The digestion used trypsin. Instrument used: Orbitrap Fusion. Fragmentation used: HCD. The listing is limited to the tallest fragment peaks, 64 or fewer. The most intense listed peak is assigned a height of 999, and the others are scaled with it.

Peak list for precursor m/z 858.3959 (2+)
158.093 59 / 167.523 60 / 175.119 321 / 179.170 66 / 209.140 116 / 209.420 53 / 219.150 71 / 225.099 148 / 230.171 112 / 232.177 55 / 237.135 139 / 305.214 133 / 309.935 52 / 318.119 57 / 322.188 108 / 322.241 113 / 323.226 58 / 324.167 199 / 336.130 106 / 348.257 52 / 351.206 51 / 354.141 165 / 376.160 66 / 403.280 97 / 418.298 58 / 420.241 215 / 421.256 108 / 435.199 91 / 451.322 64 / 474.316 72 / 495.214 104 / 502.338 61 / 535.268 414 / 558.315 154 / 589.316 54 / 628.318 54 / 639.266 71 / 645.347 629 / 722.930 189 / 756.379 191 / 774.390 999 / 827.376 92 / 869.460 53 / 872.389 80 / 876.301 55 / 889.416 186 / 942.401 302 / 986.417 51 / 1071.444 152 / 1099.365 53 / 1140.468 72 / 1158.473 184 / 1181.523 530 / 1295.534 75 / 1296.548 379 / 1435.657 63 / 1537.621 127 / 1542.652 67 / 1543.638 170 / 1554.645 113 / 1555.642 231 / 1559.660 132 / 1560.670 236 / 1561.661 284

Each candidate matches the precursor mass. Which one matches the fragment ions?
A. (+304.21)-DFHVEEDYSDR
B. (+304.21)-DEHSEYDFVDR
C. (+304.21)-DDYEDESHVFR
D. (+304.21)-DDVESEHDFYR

Answer: C
Ion matches (b and y): 3 for A, 3 for B, 16 for C and 5 for D.

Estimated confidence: 99%
Assignments:
  774.390 y6
  645.347 y5
  1181.523 y9
  535.268 b2
  1296.548 y10
  175.119 y1
  942.401 b5
  420.241 b1
  324.167 int(SHV)
  756.379 y6-H2O
  889.416 y7
  1158.473 b7
  354.141 int(ESH)
  558.315 y4
  1071.444 b6
  225.099 int(SH)
  237.135 int(HV)
  305.214 whole tag
  209.140 int(HV-CO)
  421.256 y3
  322.188 y2
  336.130 int(ESH-H2O)
  827.376 b4
  872.389 y7-NH3
  1295.534 b8
  1140.468 b7-H2O
  639.266 b8-H2O++
  158.093 y1-NH3
  628.318 y5-NH3